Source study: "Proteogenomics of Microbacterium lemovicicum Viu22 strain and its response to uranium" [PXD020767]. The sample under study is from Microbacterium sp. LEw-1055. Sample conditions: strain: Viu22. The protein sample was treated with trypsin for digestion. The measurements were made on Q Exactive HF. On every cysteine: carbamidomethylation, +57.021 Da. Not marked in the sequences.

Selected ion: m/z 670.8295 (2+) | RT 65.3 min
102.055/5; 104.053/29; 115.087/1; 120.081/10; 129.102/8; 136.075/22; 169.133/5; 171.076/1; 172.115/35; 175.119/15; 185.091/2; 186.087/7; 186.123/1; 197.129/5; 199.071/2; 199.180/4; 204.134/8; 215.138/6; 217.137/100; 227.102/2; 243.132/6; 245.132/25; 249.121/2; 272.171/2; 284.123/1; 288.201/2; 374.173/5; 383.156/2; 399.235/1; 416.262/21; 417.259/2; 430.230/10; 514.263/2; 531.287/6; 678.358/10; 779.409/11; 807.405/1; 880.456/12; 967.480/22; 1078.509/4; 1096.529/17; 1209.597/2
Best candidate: MLESTTFDQIR
Estimated confidence: 0.50
Not ruled out: MLESTTFDQLR 0.50
The I/L forms fit the peaks equally well.
Neutral mass: 1339.644 Da
Identified fragments for the first candidate:
102.055/5 "E immonium"; 104.053/29 "M immonium"; 115.087/1 "?"; 120.081/10 "F immonium"; 129.102/8 "?"; 136.075/22 "?"; 169.133/5 "?"; 171.076/1 "?"; 172.115/35 "?"; 175.119/15 "y1"; 185.091/2 "?"; 186.087/7 "?"; 186.123/1 "?"; 197.129/5 "?"; 199.071/2 "?"; 199.180/4 "?"; 204.134/8 "?"; 215.138/6 "internal-LE-28"; 217.137/100 "a2"; 227.102/2 "?"; 243.132/6 "internal-LE"; 245.132/25 "b2"; 249.121/2 "internal-TF"; 272.171/2 "?"; 284.123/1 "?"; 288.201/2 "y2"; 374.173/5 "b3"; 383.156/2 "?"; 399.235/1 "y3-17"; 416.262/21 "y3"; 417.259/2 "?"; 430.230/10 "?"; 514.263/2 "y4-17"; 531.287/6 "y4"; 678.358/10 "y5"; 779.409/11 "y6"; 807.405/1 "?"; 880.456/12 "y7"; 967.480/22 "y8"; 1078.509/4 "y9-18"; 1096.529/17 "y9"; 1209.597/2 "y10"